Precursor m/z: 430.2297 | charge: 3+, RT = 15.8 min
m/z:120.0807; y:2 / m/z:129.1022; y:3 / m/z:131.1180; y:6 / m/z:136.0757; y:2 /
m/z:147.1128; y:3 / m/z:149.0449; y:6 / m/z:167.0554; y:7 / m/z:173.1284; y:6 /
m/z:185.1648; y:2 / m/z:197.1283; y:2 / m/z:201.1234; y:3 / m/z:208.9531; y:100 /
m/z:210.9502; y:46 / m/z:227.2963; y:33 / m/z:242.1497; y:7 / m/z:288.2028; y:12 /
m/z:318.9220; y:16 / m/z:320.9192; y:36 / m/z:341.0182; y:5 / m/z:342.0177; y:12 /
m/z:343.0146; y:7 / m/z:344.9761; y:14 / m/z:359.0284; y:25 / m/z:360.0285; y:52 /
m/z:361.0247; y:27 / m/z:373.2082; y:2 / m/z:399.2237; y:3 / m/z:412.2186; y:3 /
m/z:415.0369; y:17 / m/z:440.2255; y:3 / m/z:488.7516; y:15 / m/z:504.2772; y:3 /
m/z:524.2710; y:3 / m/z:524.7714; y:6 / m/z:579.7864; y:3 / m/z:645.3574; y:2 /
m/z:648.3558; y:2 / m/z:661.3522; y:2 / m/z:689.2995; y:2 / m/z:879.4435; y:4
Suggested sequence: LQAPGGPHQDLR [0.65]
Fragment assignments: 488.75 (y9 2+), 288.20 (y2), 242.15 (b2), 879.44 (y8), 579.79 (y11-NH3 2+), 524.27 (y10 2+), 440.23 (y8 2+)

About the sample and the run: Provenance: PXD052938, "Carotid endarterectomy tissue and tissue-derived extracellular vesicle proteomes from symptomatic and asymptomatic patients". In terms of species, the sample is from Homo sapiens. Digestion: trypsin. The instrument was Orbitrap Exploris 480, and the fragmentation method was HCD.